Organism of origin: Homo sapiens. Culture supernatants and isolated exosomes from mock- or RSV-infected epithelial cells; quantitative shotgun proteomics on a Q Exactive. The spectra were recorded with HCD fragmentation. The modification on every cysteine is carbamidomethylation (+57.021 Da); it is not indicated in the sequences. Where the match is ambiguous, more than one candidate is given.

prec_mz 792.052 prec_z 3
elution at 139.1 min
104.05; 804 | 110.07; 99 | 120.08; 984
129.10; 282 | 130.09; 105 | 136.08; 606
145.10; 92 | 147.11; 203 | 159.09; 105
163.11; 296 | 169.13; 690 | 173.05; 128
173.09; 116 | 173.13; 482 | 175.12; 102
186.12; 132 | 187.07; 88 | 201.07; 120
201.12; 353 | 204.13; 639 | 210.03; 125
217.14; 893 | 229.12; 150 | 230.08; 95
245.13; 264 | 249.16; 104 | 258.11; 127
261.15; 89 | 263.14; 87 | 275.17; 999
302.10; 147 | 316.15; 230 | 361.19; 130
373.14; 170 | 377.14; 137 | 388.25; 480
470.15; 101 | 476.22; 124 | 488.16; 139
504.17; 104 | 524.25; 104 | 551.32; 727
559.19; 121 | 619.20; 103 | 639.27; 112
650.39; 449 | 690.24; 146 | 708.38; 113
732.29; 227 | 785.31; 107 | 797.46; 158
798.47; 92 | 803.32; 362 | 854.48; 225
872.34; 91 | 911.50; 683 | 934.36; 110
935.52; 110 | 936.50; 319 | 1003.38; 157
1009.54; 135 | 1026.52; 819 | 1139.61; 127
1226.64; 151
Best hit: AKIMNGEADAM(+15.99)SLDGGFVYIAGK
Confidence in the match: toss-up
Competing matches: AKIM(+15.99)NGEADAMSLDGGFVYIAGK (toss-up)
The site of the modification is ambiguous.
From protein: Serotransferrin (TF, P02787); Taxon: Homo sapiens
Peak assignments (first sequence): 104.05: imm. M, 120.08: imm. F, 129.10: y1-H2O, 130.09: y1-NH3, 136.08: imm. Y, 147.11: y1, 173.05: internal-DG, 173.13: internal-SL-CO, 186.12: y2-H2O, 187.07: internal-GE, 201.12: internal-SL, 204.13: y2, 217.14: internal-IM-CO, 229.12: internal-LD, 230.08: internal-DGG, 245.13: internal-IM, 258.11: internal-GEA, 263.14: internal-VY, 275.17: y3, 316.15: internal-SLD, 361.19: internal-GGFV, 373.14: internal-GEAD, 377.14: internal-DGGF, 388.25: y4, 551.32: y5, 650.39: y6, 797.46: y7, 854.48: y8, 911.50: y9, 1026.52: y10, 1139.61: y11, 1226.64: y12